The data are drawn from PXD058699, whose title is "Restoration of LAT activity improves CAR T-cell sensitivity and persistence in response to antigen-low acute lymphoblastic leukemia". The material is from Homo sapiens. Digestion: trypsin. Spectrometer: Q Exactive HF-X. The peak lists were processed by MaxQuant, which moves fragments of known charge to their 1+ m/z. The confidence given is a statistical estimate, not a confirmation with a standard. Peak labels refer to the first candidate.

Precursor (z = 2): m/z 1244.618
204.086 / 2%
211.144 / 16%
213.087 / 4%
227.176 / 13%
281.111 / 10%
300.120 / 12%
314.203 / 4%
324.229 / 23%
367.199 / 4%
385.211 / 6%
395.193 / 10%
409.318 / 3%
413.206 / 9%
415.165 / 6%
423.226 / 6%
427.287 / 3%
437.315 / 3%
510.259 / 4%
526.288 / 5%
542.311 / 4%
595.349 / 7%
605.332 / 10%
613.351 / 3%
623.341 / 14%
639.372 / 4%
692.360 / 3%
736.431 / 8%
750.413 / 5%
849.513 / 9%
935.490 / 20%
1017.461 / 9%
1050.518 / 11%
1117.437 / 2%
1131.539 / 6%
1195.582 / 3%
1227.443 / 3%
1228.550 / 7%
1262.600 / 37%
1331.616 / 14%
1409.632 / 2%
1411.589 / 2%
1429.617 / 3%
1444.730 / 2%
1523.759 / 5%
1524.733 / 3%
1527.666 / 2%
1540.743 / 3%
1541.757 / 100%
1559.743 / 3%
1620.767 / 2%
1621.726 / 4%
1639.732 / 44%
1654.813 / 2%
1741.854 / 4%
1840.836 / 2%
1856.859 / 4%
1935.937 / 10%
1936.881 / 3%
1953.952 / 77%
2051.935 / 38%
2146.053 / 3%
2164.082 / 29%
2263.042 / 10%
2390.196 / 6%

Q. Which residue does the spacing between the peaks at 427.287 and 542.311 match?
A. Observed 115.024, residue mass 115.027, matched to aspartate (D).

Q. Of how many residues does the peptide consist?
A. 22 amino acid residues.

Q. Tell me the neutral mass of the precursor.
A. Subtract 1.00728 from the m/z and multiply the result by 2: 2487.221 Da.

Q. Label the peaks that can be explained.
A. 314.203: y2; 427.287: y3; 542.311: y4; 613.351: y5; 750.413: y6; 935.490: y8; 1050.518: y9; 1262.600: y11; 1639.732: y14; 2051.935: y18; 1131.539: y20++; 227.176: b2; 324.229: b3; 437.315: b4; 736.431: b7; 849.513: b8; 1331.616: y12-H3PO4; 1411.589: y12-H2O; 1541.757: y14-H3PO4; 1621.726: y14-H2O; 1936.881: y17-H2O; 1953.952: y18-H3PO4; 1017.461: y18-H2O++; 2164.082: y20-H3PO4; 409.318: a4; 211.144: int(LP); 213.087: int(PD); 300.120: int(PDS); 413.206: int(IPDS); 423.226: int(PIPD); 510.259: int(PIPDS); 623.341: int(PIPDSL)

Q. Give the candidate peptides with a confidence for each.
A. LLPIPDSLPIS[Phospho]PDDGQHADIYK[Label:2H(4)]
Estimated confidence: 99%